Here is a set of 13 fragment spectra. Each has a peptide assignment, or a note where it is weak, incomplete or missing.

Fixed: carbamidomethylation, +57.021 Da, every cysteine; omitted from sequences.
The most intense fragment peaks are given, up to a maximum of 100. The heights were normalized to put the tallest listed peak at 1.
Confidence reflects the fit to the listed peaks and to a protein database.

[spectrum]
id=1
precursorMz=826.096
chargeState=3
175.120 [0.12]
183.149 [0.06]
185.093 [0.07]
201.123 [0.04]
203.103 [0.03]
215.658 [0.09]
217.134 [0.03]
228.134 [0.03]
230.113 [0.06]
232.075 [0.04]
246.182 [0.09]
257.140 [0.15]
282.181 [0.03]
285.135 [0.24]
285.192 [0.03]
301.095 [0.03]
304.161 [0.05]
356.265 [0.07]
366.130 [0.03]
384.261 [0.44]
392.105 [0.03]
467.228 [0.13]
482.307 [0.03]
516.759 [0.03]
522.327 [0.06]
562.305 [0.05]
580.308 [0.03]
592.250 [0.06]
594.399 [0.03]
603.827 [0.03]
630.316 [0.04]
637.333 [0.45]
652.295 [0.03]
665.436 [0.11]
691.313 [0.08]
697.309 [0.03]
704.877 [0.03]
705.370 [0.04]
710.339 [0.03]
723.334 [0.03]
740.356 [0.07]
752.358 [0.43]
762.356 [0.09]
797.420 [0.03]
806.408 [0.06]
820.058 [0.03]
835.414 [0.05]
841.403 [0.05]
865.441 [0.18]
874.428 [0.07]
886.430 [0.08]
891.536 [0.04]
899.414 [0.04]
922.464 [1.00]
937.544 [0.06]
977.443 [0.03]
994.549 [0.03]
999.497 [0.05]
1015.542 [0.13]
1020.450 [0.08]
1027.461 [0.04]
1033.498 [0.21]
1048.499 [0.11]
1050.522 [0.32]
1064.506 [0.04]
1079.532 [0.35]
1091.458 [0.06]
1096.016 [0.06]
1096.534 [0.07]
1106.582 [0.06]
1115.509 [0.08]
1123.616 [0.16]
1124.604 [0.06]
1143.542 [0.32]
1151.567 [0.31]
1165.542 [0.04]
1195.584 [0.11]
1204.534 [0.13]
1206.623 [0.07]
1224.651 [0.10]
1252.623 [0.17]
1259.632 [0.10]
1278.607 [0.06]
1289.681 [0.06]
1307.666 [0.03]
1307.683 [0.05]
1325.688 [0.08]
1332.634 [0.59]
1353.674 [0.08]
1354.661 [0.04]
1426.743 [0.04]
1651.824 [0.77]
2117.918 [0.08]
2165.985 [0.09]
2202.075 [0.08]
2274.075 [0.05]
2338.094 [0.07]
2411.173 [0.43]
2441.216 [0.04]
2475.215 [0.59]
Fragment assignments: none
Likeliest peptide: unidentified

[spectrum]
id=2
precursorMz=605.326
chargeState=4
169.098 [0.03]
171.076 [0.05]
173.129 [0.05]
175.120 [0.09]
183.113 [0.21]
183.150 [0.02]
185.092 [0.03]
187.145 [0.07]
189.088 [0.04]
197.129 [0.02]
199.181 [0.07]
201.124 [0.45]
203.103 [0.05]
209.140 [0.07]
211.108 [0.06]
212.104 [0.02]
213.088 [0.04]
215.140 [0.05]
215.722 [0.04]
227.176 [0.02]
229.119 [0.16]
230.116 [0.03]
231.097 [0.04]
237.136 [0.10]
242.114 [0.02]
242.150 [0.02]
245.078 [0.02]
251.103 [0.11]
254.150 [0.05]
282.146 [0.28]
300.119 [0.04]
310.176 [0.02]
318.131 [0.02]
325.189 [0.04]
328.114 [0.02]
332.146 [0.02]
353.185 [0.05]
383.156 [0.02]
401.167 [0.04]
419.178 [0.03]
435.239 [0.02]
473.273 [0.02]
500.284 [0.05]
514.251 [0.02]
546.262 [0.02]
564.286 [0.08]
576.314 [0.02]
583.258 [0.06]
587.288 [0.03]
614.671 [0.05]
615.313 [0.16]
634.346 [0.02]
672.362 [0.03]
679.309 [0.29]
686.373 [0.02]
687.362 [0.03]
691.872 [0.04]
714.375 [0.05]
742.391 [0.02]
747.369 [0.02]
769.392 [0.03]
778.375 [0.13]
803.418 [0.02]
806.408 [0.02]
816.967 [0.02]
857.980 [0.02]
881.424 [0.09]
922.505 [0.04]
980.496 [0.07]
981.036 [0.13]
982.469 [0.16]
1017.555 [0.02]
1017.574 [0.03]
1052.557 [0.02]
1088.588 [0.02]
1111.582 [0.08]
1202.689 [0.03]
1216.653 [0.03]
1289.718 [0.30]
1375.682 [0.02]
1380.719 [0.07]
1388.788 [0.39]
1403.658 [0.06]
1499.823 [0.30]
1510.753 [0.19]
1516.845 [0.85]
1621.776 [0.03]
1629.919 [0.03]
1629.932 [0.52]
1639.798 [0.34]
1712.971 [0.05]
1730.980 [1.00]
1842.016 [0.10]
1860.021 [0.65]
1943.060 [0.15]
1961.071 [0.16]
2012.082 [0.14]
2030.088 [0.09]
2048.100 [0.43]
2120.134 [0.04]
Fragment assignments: none
Likeliest peptide: unassigned

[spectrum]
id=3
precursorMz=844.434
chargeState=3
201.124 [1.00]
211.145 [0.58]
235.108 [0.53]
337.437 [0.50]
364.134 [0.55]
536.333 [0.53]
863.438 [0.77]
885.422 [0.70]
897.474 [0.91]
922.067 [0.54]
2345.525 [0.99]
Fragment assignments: none
Likeliest peptide: unassigned

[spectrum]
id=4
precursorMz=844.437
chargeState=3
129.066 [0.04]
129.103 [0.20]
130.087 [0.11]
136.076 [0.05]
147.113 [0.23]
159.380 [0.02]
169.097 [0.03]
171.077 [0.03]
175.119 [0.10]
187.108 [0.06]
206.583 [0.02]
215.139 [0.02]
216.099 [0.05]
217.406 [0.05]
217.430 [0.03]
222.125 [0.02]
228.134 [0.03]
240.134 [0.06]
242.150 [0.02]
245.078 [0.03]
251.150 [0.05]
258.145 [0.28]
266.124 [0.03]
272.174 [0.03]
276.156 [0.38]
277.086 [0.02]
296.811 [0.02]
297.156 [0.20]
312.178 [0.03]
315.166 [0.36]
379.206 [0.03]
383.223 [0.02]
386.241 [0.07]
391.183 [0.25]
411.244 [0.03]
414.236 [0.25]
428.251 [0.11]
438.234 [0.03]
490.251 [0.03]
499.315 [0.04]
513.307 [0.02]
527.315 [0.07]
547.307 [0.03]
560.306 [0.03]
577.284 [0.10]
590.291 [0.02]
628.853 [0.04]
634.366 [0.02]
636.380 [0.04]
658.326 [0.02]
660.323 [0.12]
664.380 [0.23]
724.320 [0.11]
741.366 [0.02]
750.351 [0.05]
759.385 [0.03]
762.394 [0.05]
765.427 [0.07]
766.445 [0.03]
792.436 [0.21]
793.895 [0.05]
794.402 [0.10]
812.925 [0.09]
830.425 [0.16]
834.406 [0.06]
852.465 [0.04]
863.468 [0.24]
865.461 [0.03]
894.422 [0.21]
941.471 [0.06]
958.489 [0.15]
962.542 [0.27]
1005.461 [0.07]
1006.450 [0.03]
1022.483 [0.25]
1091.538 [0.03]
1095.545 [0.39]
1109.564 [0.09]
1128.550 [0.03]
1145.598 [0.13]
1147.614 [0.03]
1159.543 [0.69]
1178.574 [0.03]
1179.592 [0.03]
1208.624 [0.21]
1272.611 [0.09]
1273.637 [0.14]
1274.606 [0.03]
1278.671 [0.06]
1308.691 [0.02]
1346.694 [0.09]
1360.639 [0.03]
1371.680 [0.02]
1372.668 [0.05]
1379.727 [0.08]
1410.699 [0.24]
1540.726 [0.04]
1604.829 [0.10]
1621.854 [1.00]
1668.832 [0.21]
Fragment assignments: none
Likeliest peptide: no reliable match

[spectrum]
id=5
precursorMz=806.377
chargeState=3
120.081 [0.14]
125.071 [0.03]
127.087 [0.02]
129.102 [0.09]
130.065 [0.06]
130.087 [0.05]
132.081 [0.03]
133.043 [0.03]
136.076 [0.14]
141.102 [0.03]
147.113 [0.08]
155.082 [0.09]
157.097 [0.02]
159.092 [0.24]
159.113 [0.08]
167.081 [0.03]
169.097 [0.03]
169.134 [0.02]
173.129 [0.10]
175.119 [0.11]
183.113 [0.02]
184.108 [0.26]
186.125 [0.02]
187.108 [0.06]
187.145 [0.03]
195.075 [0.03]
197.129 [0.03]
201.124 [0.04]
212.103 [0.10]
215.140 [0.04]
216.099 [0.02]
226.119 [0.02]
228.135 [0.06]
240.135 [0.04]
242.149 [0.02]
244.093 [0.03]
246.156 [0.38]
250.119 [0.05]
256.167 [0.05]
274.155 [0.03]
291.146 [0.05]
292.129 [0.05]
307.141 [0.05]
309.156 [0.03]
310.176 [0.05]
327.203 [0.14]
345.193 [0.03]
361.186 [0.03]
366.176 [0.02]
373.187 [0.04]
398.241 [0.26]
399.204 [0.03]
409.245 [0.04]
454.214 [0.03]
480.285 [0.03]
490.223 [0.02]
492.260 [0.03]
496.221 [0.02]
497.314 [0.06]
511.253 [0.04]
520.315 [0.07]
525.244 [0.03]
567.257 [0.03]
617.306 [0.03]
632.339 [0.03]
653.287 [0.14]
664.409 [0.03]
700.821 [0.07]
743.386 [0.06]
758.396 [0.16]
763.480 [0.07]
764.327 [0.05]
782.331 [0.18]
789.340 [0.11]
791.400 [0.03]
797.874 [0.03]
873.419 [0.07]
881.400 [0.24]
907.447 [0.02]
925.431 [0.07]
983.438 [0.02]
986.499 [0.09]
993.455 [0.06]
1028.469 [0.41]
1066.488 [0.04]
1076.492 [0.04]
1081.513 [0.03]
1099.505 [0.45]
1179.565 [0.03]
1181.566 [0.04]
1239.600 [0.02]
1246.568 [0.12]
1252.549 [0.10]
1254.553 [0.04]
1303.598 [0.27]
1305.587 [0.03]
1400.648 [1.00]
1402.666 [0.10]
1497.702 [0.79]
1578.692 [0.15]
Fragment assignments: none
Likeliest peptide: unknown

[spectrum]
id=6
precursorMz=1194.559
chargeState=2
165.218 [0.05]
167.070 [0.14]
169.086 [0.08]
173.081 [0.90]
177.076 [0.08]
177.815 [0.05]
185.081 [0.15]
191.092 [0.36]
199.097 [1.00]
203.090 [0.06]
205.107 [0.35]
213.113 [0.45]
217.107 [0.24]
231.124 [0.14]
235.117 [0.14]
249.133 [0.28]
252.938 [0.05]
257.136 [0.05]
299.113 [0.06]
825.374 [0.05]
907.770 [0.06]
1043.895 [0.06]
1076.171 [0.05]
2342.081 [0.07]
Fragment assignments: none
Likeliest peptide: no reliable match

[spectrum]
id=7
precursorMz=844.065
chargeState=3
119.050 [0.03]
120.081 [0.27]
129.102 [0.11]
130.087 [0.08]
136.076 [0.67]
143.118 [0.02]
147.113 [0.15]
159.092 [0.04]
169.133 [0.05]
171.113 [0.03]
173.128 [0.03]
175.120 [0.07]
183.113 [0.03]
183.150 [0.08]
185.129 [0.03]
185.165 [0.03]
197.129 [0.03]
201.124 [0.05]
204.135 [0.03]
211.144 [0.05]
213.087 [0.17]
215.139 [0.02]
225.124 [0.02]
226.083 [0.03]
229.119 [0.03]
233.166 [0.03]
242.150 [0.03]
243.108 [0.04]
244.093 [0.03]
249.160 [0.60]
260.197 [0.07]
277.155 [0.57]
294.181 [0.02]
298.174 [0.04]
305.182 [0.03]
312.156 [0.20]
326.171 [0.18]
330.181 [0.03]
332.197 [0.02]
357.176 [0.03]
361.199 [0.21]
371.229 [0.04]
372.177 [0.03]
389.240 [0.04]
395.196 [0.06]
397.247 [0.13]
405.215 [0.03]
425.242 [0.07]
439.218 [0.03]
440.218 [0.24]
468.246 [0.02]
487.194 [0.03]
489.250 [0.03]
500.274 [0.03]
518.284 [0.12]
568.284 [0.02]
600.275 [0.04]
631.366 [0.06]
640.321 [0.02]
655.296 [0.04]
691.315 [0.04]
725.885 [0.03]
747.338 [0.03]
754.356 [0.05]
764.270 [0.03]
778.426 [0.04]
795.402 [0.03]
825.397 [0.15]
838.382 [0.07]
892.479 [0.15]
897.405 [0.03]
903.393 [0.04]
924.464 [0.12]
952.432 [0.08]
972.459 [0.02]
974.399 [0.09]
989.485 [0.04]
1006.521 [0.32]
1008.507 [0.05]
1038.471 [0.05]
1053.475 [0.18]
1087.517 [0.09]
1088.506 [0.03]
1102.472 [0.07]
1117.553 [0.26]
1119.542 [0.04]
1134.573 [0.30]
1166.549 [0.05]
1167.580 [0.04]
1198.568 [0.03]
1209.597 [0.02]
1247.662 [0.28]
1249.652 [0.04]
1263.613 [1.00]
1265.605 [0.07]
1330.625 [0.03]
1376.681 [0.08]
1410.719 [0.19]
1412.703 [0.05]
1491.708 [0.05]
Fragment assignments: y1 +K at 147.113 | y3 +YE at 439.218 | y5 +TD at 655.296 | y6 +V at 754.356 | y7 +A at 825.397 | y8 +V at 924.464 | y9 +Y at 1087.517 | y11 +DQ at 1330.625 | b9 at 764.270 | b11 +PL at 974.399 | y1-H2O at 129.102 | y1-NH3 at 130.087 | y10-NH3 at 1198.568 | prec-NH3+++ at 838.382 | imm. Y at 136.076
Likeliest peptide: SGGDSSSADPLLLDQYVAVTDYEK (confidence 90%)
PTMs: none

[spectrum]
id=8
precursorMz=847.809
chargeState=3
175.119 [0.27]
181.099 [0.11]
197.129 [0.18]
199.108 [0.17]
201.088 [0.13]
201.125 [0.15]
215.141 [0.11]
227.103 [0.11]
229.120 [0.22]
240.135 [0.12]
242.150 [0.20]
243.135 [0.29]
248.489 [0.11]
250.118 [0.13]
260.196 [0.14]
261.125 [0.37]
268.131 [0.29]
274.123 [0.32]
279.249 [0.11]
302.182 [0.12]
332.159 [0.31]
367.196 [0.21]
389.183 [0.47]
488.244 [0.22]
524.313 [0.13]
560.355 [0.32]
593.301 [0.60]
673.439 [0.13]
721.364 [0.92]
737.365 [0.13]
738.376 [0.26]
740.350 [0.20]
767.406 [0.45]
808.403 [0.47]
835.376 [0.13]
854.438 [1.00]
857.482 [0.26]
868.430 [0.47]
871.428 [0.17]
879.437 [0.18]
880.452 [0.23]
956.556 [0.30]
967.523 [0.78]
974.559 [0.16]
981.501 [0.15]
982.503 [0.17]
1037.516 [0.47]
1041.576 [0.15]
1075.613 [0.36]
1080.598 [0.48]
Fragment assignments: none
Likeliest peptide: no peptide assigned

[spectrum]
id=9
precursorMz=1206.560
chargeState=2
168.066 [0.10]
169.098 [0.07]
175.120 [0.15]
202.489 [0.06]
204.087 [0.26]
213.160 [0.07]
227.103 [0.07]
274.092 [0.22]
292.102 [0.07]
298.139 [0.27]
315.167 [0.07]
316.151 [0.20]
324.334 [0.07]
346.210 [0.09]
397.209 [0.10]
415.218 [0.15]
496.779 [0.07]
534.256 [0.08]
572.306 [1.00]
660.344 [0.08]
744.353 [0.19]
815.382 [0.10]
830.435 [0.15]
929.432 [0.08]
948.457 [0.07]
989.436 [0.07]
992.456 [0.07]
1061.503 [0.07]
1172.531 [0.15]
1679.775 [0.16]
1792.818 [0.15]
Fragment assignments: none
Likeliest peptide: no reliable match

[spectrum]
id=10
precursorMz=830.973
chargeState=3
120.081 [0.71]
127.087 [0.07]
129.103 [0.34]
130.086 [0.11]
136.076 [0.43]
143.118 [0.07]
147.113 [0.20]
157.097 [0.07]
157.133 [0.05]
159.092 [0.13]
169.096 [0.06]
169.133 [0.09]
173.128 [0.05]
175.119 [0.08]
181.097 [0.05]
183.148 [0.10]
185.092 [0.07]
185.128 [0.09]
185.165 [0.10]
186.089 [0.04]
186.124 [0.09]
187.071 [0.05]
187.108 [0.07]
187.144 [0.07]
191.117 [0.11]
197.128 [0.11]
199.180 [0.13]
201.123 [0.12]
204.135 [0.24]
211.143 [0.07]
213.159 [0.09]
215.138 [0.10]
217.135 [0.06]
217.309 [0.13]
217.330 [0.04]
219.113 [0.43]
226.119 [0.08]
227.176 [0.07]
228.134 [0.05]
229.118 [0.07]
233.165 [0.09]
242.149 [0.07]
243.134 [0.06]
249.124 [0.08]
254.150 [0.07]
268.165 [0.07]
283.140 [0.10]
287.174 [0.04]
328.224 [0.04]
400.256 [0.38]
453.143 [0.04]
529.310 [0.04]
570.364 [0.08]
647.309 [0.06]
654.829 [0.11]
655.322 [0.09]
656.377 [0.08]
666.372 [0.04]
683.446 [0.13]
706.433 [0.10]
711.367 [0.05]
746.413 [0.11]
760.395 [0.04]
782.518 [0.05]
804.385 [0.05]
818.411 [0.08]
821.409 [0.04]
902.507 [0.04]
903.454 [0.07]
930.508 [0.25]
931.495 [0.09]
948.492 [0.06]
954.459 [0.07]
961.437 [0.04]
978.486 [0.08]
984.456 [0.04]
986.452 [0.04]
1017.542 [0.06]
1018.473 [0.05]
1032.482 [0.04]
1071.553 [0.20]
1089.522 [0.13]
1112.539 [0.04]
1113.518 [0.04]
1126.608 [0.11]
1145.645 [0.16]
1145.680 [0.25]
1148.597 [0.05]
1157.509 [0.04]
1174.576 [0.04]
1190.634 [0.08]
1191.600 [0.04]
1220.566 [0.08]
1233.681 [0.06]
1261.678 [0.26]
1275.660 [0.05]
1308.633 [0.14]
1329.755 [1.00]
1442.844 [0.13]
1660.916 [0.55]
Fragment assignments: none
Likeliest peptide: unidentified

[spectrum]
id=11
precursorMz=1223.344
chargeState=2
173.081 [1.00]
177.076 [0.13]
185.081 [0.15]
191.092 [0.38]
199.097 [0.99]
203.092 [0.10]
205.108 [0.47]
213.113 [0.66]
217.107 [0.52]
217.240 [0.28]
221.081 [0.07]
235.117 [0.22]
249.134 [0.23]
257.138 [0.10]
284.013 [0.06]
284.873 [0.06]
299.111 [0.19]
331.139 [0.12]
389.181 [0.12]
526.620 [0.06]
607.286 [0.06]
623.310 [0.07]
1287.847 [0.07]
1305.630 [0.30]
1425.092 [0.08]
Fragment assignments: none
Likeliest peptide: unassigned

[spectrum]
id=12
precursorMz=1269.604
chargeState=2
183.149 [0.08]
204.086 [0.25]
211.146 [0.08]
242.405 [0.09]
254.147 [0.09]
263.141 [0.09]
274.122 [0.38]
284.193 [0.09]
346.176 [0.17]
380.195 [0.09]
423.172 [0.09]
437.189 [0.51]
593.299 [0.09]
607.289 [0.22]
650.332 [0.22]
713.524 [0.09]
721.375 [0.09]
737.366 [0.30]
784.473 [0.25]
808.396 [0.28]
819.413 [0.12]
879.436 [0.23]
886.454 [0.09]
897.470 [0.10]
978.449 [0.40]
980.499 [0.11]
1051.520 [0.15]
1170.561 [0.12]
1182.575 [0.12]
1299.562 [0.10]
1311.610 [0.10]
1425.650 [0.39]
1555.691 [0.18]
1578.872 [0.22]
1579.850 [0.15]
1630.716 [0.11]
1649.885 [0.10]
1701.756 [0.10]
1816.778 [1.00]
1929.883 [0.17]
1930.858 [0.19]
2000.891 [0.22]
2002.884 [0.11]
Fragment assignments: none
Likeliest peptide: no reliable match

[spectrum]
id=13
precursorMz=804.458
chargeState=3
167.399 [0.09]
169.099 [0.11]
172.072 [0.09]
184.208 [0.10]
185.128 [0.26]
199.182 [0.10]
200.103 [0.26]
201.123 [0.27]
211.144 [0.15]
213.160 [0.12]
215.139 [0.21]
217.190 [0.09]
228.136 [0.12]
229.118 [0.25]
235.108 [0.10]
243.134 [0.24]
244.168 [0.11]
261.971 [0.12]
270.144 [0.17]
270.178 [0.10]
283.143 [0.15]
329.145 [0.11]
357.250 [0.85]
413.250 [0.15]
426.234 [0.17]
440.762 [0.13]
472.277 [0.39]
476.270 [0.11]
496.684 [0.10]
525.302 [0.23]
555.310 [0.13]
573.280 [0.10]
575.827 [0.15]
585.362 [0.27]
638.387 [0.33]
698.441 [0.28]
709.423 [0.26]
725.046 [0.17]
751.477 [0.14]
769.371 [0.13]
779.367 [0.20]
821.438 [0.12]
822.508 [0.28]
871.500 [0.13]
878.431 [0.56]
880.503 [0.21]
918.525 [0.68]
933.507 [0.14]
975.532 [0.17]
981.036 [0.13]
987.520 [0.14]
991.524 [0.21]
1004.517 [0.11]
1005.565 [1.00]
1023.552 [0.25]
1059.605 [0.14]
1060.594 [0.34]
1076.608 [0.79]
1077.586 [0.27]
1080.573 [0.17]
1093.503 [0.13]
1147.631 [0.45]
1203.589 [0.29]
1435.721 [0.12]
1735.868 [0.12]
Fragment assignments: none
Likeliest peptide: unassigned

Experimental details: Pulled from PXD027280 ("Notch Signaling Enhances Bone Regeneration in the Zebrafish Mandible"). The sample originates from Danio rerio. Digestion enzyme: trypsin. The instrument was Q Exactive HF. Peaks come from MaxQuant's processed lists, in which most multiply charged fragments are given as 1+.